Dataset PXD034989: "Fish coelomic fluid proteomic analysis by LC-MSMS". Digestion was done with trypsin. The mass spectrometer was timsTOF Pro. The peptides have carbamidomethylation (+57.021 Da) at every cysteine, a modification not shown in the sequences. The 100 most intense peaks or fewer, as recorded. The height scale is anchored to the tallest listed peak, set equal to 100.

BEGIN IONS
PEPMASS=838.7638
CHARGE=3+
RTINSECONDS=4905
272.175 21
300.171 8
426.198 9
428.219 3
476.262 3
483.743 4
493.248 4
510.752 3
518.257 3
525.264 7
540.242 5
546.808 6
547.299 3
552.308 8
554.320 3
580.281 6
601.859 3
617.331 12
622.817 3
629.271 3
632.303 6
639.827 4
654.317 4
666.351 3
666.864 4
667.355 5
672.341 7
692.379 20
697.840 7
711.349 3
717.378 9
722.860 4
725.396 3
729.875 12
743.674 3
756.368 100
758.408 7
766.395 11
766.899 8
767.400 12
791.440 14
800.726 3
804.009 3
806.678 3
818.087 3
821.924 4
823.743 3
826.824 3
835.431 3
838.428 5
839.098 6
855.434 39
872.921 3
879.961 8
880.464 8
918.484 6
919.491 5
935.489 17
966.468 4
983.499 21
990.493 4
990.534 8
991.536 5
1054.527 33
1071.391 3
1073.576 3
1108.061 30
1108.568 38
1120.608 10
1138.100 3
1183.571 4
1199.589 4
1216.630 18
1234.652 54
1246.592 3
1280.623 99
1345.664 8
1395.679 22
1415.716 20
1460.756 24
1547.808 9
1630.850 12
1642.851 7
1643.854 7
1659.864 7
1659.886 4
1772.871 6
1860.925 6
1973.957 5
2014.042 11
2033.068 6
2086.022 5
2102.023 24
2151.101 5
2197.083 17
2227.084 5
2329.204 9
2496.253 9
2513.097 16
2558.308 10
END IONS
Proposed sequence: WILELSHQLNPEAQVGM[+15.9949]YTLR
Conf.: very high, 99%
Theoretical neutral mass: 2513.2737 Da | Error: -1.6 ppm | Intensity explained: 65% | Bond coverage: 12 of 20 | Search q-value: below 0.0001 | Neutral mass: 2513.270 Da | Order not fixed by the main ion series: W1-I2, E4-S6, H7-L9, G16-M17, Y18-T19, L20-R21
Peak identities: a2 (272.175); b2 (300.171); internal PEAQ (426.198); y7++ (428.219); y8-NH3++ (483.743); internal HQLN (493.248); internal PEAQV (525.264); y4 (552.308); y11-NH3++ (632.303); b11++ (666.351); y12++ (697.840); y6 (756.368); b13++ (766.395); b13++ M+1 (766.899); b13++ M+2 (767.400); y7-CH4SO (791.440); b14-NH3++ (821.924); y7 (855.434); b15++ (879.961); b15++ M+1 (880.464); y8-CH4SO (919.491); y8-NH3 (966.468); y8 (983.499); b8-NH3 (990.493); y9-CH4SO (990.534); y9-CH4SO M+1 (991.536); y9 (1054.527); y19++ (1108.061); y19++ M+1 (1108.568); b9 (1120.608); y10 (1183.571); b10-H2O (1216.630); b10 (1234.652); y11 (1280.623); b12 (1460.756); b14 (1659.864); y15 (1772.871); y18 (2102.023); y19-CH4SO (2151.101); y19-H2O (2197.083); b19 (2227.084)